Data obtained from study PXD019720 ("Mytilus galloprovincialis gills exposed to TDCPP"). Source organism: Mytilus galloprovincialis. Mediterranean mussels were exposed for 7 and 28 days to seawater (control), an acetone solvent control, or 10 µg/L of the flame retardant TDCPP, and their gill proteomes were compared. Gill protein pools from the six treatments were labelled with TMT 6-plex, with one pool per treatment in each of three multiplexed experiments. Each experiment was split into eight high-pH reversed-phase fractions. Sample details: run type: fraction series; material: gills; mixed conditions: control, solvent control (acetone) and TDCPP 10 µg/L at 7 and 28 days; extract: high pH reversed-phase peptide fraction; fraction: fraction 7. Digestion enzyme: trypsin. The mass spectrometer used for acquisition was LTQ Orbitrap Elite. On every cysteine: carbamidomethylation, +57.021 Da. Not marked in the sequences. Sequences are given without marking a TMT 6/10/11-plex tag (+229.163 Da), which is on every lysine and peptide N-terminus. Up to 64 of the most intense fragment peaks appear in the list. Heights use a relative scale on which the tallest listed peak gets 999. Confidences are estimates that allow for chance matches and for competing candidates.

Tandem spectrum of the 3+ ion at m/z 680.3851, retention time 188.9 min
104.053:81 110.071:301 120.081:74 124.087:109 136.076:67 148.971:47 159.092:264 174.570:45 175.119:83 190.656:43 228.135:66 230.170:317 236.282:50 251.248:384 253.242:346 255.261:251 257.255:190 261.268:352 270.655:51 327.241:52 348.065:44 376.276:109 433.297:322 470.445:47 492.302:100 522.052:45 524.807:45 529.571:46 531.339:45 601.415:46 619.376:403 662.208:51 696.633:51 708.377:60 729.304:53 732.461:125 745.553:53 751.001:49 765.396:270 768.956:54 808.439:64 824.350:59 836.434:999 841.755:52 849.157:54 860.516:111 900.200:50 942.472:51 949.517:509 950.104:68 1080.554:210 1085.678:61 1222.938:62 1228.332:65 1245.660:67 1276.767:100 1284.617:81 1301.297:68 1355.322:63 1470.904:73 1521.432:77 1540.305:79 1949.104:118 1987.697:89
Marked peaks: y1 at 376.276, y2 at 433.297, y3 at 619.376, y4 at 732.461, y5 at 860.516, b2 at 492.302, b4 at 708.377, b5 at 765.396, b6 at 836.434, b7 at 949.517, b8 at 1080.554, a6 at 808.439, internal VQ at 228.135, imm(M) at 104.053, imm(Y) at 136.076, imm(W) at 159.092, cleaved tag at 230.170
Putative IDs:
- YVSEGAIMVQIWGK (near certain, 99%)
PTMs: only the fixed ones
Formula: C89[13C]8H153N19[15N]2O24S
Calculated monoisotopic mass: 2038.1327 Da
Bonds covered: 11 of 13
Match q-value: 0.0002
Protein match: Kinesin-like protein 6 (MGAL_10B076304, A0A8B6FW02)
Residues: 813-826
Protein's organism: Mytilus galloprovincialis
Precursor neutral mass: 2038.133 Da
Order taken from the database: Y1-V2, S3-E4